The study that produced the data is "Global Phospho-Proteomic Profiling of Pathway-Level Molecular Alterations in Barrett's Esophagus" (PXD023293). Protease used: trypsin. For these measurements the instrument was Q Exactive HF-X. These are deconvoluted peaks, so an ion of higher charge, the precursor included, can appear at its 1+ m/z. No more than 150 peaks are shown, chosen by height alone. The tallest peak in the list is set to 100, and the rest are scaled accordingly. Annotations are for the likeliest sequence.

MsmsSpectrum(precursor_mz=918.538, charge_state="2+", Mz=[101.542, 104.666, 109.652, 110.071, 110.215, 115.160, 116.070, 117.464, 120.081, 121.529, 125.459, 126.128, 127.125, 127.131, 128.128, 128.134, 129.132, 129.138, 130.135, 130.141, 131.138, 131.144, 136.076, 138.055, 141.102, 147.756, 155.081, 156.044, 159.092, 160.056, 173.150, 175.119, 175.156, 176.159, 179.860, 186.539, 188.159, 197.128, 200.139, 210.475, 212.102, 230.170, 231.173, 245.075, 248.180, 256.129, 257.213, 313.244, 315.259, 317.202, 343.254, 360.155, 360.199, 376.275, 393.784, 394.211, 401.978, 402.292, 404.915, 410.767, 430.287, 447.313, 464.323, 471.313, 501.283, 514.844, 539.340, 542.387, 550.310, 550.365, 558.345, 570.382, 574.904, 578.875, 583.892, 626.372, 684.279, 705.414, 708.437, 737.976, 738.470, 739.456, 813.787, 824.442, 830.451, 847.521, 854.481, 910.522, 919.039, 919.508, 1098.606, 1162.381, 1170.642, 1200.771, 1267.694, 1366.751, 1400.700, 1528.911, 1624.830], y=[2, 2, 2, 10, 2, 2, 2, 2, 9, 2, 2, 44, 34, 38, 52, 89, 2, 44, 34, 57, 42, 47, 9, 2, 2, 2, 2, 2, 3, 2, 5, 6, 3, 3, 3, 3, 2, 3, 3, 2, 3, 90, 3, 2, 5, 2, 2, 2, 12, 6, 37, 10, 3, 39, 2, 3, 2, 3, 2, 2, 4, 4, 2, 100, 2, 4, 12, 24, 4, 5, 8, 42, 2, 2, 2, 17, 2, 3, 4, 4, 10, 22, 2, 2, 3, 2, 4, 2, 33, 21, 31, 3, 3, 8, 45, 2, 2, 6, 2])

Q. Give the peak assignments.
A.
* 120.081 = imm F
* 126.128 = reporter ion
* 127.125 = reporter ion
* 127.131 = reporter ion
* 128.128 = reporter ion
* 128.134 = reporter ion
* 129.132 = reporter ion
* 129.138 = reporter ion
* 130.135 = reporter ion
* 130.141 = reporter ion
* 131.138 = reporter ion
* 131.144 = reporter ion
* 136.076 = imm Y
* 197.128 = internal VP
* 230.170 = whole tag
* 231.173 = whole tag 13C
* 315.259 = a1
* 343.254 = b1
* 360.155 = internal PFD
* 376.275 = y1
* 471.313 = b2
* 501.283 = y6++
* 539.340 = y2
* 542.387 = a3
* 570.382 = b3
* 626.372 = y3
* 738.470 = b5
* 739.456 = y4
* 854.481 = y5
* 1098.606 = y7

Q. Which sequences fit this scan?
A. [TMT6plex]-IQVPAPFDLSYK[TMT6plex] 0.99

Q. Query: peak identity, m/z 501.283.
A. m/z 501.283 represents y6++, namely the last 6 residues (FDLSYK), charge 2+.

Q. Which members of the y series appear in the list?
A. y1, y2, y3, y4, y5, y6 and y7.

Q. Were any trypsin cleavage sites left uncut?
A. None were missed.